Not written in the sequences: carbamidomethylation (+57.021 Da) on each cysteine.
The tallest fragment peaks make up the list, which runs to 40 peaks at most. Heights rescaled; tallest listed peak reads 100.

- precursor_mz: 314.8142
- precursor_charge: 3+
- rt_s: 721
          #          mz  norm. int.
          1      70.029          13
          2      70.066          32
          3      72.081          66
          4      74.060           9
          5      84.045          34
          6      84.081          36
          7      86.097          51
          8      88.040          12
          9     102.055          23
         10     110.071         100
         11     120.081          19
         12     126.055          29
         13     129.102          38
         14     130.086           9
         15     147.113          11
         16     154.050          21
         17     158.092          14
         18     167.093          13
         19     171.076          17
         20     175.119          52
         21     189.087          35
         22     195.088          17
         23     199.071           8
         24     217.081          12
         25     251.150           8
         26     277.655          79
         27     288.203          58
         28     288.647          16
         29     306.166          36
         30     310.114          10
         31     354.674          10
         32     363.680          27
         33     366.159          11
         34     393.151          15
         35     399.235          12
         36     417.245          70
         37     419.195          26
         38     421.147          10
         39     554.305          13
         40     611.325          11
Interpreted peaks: {"imm. E-H2O": 84.045, "imm. L/I": 86.097, "imm. D": 88.040, "imm. E": 102.055, "imm. H": 110.071, "y1-NH3": 158.092, "internal-GH-CO": 167.093, "y1": 175.119, "a2": 189.087, "internal-GH": 195.088, "b2-H2O": 199.071, "b2": 217.081, "y4++": 277.655, "y2": 288.203, "y5++": 306.166, "internal-DGH": 310.114, "y6-H2O++": 354.674, "y6++": 363.680, "y3-H2O": 399.235, "y3": 417.245, "y7-H2O++": 419.195, "y4": 554.305, "y5": 611.325}
Interpretation: SEDGHEIR
Reliability: 99%
Chemical formula: C37H59N13O16
Calculated monoisotopic mass: 941.4203 Da
Precursor neutral mass: 941.421 Da

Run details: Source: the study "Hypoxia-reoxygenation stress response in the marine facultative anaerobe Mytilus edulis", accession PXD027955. The sample is from Mytilus edulis. Recorded for this sample: material: digestive gland mitochondria; extract: phosphoprotein enrichment; treatment: hypoxia-reoxygenation (10 min anoxia, 15 min reoxygenation). Protease: trypsin. Instrument = Q Exactive.